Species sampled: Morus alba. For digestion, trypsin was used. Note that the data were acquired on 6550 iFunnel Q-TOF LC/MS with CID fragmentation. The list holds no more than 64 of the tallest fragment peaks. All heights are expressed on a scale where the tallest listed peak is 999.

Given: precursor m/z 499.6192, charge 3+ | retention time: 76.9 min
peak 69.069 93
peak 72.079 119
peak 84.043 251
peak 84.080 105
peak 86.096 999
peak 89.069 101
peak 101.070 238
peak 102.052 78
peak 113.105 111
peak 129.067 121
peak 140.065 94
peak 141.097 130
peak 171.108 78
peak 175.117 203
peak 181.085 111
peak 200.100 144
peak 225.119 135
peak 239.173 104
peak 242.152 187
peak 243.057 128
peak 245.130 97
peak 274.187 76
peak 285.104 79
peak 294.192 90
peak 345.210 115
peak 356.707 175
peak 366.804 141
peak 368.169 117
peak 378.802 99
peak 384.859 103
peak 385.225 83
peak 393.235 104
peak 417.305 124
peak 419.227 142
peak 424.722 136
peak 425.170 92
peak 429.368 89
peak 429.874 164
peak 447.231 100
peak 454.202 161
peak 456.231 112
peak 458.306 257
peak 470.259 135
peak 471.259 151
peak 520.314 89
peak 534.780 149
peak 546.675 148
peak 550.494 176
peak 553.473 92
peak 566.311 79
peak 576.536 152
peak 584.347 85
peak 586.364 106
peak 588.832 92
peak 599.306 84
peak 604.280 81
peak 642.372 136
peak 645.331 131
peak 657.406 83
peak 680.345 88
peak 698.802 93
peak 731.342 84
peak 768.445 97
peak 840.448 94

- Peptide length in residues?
  It contains 13 residues.

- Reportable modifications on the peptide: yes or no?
  No.

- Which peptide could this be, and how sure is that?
  IQLDIEQAQALVR
Probability correct: 0.99

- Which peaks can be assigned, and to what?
  175.117 (y1), 274.187 (y2), 458.306 (y4), 586.364 (y5), 657.406 (y6), 393.235 (y7 2+), 242.152 (b2), 470.259 (b4), 840.448 (b7), 768.445 (y7-NH3), 225.119 (b2-NH3), 566.311 (b5-NH3), 72.079 (V immonium), 84.043 (E-H2O immonium), 86.096 (L/I immonium), 101.070 (Q immonium)

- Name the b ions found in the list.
  b2, b4 and b7.

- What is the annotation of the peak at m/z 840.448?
  Identity of m/z 840.448: b7 - the first 7 residues (IQLDIEQ), charge 1+.